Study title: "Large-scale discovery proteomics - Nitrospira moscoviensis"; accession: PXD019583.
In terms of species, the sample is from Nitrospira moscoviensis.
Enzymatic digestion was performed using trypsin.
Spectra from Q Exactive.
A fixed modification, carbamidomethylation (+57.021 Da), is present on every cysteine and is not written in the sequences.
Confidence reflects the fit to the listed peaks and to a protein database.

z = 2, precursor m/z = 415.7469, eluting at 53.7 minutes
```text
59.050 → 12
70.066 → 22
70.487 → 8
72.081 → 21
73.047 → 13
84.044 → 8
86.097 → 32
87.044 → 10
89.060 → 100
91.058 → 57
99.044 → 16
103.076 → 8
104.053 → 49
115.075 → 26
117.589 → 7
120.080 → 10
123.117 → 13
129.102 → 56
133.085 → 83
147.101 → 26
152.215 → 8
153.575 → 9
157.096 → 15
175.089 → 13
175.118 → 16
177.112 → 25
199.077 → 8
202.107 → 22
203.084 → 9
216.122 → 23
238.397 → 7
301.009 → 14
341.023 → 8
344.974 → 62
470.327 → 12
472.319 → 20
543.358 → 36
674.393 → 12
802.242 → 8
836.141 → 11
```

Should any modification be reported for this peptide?
None to report.

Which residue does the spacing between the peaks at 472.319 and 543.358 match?
A gap of 71.039 fits alanine (A), residue mass 71.037.

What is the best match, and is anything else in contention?
GVMALLAR
Estimated confidence: high

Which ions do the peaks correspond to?
175.12 [y1] | 472.32 [y4] | 543.36 [y5] | 674.39 [y6] | 157.10 [b2] | 129.10 [a2] | 72.08 [imm V] | 86.10 [imm L/I] | 104.05 [imm M]